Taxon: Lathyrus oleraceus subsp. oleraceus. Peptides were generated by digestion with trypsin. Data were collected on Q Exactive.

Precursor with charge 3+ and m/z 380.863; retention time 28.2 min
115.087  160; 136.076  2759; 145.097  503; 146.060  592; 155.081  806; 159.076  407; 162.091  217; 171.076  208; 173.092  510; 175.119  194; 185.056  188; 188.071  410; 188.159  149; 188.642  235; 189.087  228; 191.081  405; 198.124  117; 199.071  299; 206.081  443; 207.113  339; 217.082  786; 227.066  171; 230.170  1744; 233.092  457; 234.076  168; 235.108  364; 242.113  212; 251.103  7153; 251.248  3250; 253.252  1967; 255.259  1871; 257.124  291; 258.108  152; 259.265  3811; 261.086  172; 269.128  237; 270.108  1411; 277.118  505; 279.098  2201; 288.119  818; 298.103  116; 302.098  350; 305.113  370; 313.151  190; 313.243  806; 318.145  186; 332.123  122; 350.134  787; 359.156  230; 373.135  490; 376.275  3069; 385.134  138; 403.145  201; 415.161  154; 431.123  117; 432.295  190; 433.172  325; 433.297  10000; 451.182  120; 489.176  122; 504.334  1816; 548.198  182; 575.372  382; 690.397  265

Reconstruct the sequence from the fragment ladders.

Since the precursor at m/z 380.863 has charge 3+, its neutral mass is 1139.567 Da.

y series, reading in from the C-terminus, initial value water plus a proton (19.018):
y1 376.275: +357.257 = K(+229.16)
y2 433.297: +57.022 = G
y3 504.334: +71.037 = A
y4 575.372: +71.038 = A
y5 690.397: +115.025 = D
Remainder from the last y ion to MH+: 450.18 = an unread stretch

b ladder as read from the N-terminus, with a proton (1.007) as the base:
b2 279.098: +278.091 = a gap consistent with D + Y, or F + M, or M + M(+15.99)
b3 350.134: +71.036 = A
b4 451.182: +101.048 = T

These steps get as far as [278.091]ATDAAGK(tmt), leaving the gaps open.

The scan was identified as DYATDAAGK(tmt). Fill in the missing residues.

278.091: DY, 278.090 by calculation
Total: 1139.566 Da calculated, 1139.567 Da from the precursor.

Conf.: 99%
Assigned peaks: 376.275 y1, 188.642 y1++, 433.297 y2, 504.334 y3, 575.372 y4, 690.397 y5, 279.098 b2, 350.134 b3, 451.182 b4, 261.086 b2-H2O, 332.123 b3-H2O, 433.172 b4-H2O, 548.198 b5-H2O, 251.103 a2, 145.097 AT-CO internal, 155.081 AT-H2O internal, 173.092 AT internal, 189.087 TD-CO internal, 199.071 TD-H2O internal, 207.113 YA-CO internal, 217.082 TD internal, 235.108 YA internal, 258.108 DAA internal, 270.108 ATD-H2O internal, 288.119 ATD internal, 359.156 ATDA internal, 136.076 imm. Y, 230.170 tag ion